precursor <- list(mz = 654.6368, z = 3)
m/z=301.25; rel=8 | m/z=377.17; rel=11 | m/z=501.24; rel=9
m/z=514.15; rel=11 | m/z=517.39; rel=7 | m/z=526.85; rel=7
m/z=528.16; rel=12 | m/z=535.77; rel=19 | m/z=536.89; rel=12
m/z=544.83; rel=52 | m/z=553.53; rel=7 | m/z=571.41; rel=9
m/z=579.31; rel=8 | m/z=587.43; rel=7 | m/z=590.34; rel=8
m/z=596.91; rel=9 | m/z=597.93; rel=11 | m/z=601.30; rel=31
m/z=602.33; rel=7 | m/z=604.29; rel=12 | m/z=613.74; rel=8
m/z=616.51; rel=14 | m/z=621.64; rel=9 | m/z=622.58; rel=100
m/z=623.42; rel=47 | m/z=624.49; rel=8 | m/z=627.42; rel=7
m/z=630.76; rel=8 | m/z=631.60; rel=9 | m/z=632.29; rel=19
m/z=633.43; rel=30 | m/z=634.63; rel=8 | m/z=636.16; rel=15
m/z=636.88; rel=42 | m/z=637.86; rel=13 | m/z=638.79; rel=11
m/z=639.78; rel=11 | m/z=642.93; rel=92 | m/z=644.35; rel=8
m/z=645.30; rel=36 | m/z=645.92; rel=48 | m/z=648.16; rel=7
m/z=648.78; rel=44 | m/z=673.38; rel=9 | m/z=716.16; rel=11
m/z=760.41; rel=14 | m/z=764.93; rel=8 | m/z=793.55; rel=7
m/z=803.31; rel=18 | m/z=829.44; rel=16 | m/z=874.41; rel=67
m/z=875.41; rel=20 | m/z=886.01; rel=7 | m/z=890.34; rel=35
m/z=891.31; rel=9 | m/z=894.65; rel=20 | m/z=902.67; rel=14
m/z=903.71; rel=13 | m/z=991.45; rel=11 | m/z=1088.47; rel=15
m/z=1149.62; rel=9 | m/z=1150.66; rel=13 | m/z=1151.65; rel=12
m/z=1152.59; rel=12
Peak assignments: y5 2+ at 301.25, y3 at 377.17, y4 at 514.15, y10-H2O 2+ at 535.77, y10 2+ at 544.83, b10-H2O 2+ at 571.41, y5 at 601.30, y5 isotope at 602.33, b4 at 616.51, y12 2+ at 645.30, precursor-H2O 3+ at 648.78, b5 at 673.38, y6 or b13-H2O 2+ at 716.16, b6 at 760.41, b14 2+ at 793.55, y7 at 803.31, b7 at 874.41, b7 isotope at 875.41, y8 at 890.34, y8 isotope at 891.31, b16 2+ at 894.65, y9 at 991.45, y10 at 1088.47
Match: [TMT6plex]-LESGGSNPTSSDSHSDR (prob. 99%)
Molecular formula: C74[13C]4H125N24[15N]O34; Precursor error: -2.0 ppm; Bond coverage: 11 of 16; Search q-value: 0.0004; Taxon: Rattus norvegicus; Neutral mass: 1960.889 Da; Order not shown by the fragments: L1-G4, S11-D12, S15-D16

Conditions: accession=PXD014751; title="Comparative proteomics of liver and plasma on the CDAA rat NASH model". Sample source (organism): Rattus norvegicus. Rats were fed a choline-deficient L-amino acid-defined (CDAA) diet with cholesterol to induce NASH or a choline-supplemented (CSAA) control diet, and liver and plasma were profiled by TMT proteomics at 12 weeks to find fibrosis-predictive plasma biomarkers. Healthy and diseased animals were distributed equally across TMT plexes, and the results were integrated with liver RNA-Seq and histology. Recorded for this sample: strain: Han Wistar (RjHan:WI); time: 12 weeks on diet; diet: CDAA and CSAA animals mixed in one TMT plex. The proteins were cleaved with trypsin. Spectra from Orbitrap Fusion Lumos, fragmentation method CID. MS2 resolution: low (0.5 m/z tolerance).